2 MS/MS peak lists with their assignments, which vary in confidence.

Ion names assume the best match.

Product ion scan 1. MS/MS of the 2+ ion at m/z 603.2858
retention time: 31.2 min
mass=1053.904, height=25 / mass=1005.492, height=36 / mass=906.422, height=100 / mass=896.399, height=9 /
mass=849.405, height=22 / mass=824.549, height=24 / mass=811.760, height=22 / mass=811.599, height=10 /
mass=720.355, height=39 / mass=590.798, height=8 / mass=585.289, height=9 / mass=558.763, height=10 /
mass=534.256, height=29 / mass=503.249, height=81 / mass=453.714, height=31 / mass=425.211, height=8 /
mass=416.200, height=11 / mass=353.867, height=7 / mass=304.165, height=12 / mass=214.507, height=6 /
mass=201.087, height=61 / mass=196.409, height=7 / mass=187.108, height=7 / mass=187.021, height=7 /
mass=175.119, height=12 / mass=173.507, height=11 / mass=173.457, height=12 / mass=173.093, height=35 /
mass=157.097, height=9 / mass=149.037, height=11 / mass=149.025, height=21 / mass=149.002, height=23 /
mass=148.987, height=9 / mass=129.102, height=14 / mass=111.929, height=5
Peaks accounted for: y1 = 175.12; y2 = 304.17; y4 = 534.26; y5 = 720.36; y6 = 849.41; y7 = 906.42; y7^2 = 453.71; y8 = 1005.49; y8^2 = 503.25; b2 = 201.09; y6-H2O^2 = 416.20; y9-H2O^2 = 558.76; a2 = 173.09; int VG-CO = 129.10; int VG = 157.10
Candidates, best first: {"AEVGEK[Carboxymethyl]TEER": "medium"}

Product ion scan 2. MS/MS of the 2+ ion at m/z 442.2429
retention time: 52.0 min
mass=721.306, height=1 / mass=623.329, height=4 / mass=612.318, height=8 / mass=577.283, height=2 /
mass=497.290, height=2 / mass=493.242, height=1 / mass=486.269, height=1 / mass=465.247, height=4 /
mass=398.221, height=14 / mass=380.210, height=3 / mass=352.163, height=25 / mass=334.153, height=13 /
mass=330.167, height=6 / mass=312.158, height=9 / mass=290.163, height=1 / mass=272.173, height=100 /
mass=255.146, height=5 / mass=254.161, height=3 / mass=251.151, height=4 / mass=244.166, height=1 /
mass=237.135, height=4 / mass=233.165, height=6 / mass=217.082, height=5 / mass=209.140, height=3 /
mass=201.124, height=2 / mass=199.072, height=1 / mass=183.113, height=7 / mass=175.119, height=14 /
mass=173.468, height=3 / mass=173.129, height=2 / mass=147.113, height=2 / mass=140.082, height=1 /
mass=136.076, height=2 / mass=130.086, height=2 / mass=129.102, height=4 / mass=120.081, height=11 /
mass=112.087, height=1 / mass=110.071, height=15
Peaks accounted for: y1 = 175.12; y2 = 272.17; y4 = 486.27; y5 = 623.33; b3 = 398.22; b4 = 497.29; b5 = 612.32; y2-H2O = 254.16; y2-NH3 = 255.15; b3-H2O = 380.21; a2 = 233.17; int HV-CO = 209.14; int HV = 237.14; int LH = 251.15; int VDP = 312.16; int HVD = 352.16; int LHVD = 465.25; immonium H = 110.07; immonium R-NH3 = 112.09; immonium F = 120.08
Candidates, best first: {"FLHVDPR": "fairly high"}
Modifications: none; Share of listed intensity explained: 81%

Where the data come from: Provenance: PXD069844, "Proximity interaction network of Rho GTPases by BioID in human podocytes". The specimen is from Homo sapiens. Peptides were produced with trypsin as the protease. The mass spectrometer used for acquisition was Orbitrap Fusion.